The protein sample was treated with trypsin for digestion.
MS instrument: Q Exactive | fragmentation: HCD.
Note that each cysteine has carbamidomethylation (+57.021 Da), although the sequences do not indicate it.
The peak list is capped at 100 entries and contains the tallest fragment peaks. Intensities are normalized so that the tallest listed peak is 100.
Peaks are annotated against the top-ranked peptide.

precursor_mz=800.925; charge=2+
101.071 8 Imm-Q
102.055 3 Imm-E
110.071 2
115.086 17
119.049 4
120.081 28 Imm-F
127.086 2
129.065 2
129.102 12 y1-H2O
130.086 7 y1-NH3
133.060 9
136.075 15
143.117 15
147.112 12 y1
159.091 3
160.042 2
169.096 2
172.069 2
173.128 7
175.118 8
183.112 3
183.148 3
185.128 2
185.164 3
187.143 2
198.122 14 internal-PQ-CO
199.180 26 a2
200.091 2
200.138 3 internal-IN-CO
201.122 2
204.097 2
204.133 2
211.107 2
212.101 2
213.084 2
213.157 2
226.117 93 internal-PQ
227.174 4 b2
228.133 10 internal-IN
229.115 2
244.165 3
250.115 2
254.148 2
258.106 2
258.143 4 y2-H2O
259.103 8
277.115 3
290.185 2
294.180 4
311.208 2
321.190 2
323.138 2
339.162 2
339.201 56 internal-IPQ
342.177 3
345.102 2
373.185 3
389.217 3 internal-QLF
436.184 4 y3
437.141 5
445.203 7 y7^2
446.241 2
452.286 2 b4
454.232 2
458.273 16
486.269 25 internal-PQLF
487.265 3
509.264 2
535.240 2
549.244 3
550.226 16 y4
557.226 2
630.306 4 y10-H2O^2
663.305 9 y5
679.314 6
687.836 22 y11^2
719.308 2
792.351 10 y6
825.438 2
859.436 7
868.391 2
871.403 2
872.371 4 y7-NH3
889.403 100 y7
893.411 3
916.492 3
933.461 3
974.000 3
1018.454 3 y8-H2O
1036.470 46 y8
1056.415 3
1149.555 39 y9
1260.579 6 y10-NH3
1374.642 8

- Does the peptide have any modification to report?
  None to report.

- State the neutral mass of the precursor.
  By the relation M = (m/z − 1.00728) × 2, M is 1599.835 Da.

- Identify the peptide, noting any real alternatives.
  LIPQLFPEINCEK (confident)

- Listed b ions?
  b2 and b4.